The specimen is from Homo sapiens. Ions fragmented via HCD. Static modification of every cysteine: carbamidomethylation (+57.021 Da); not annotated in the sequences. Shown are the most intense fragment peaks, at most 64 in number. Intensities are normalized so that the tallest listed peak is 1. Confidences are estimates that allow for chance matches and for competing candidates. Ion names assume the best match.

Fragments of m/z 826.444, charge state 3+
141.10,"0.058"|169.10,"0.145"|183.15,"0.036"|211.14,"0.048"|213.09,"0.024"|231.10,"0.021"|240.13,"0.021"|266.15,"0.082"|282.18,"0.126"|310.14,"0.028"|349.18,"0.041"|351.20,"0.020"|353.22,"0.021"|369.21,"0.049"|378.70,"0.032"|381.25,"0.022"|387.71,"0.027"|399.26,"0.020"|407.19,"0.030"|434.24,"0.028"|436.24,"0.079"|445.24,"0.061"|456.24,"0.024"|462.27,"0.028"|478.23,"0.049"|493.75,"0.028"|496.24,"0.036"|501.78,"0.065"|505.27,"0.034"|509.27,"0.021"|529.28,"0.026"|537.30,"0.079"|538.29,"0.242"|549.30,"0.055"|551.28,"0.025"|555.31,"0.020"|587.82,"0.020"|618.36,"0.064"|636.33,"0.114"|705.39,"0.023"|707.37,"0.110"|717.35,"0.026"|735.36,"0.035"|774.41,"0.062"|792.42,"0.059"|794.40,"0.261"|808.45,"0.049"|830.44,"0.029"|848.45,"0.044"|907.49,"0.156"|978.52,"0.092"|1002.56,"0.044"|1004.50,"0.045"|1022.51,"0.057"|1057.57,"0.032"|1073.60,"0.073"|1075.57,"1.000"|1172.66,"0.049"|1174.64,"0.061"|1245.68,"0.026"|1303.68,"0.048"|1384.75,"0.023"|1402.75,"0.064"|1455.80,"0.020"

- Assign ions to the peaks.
  349.18 y3 +SSR; 462.27 y4 +L; 549.30 y5 +S; 636.33 y6 +S; 707.37 y7 +A; 794.40 y8 +S; 907.49 y9 +L; 978.52 y10 +A; 1075.57 y11 +P; 538.29 y11++; 1174.64 y12 +V; 587.82 y12++; 1245.68 y13 +A; 1455.80 y15 +PL; 231.10 b2 +ET; 496.24 b5 +PPA; 735.36 b8 +PAA; 848.45 b9 +L; 1022.51 b11 +SS; 1303.68 b14 +PLA; 1402.75 b15 +V; 445.24 y4-NH3; 266.15 y5-H2O++; 1057.57 y11-H2O; 529.28 y11-H2O++; 213.09 b2-H2O; 310.14 b3-H2O; 407.19 b4-H2O; 478.23 b5-H2O; 717.35 b8-H2O; 830.44 b9-H2O; 1004.50 b11-H2O; 1384.75 b15-H2O; 141.10 internal PA-CO; 169.10 internal PA; 183.15 internal PL-CO; 211.14 internal PL; 240.13 internal APA; 282.18 internal PLA; 353.22 internal PAAL; 369.21 internal SPLA; 381.25 internal PLAV; 434.24 internal PPAPA; 505.27 internal PPAPAA

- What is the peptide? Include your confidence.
  ETPPAPAALSSPLAVPALSASSLSSR (0.99)

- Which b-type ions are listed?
  b2, b5, b8, b9, b11, b14 and b15.

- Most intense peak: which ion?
  m/z 1075.57 represents y11, namely the last 11 residues (PALSASSLSSR), charge 1+.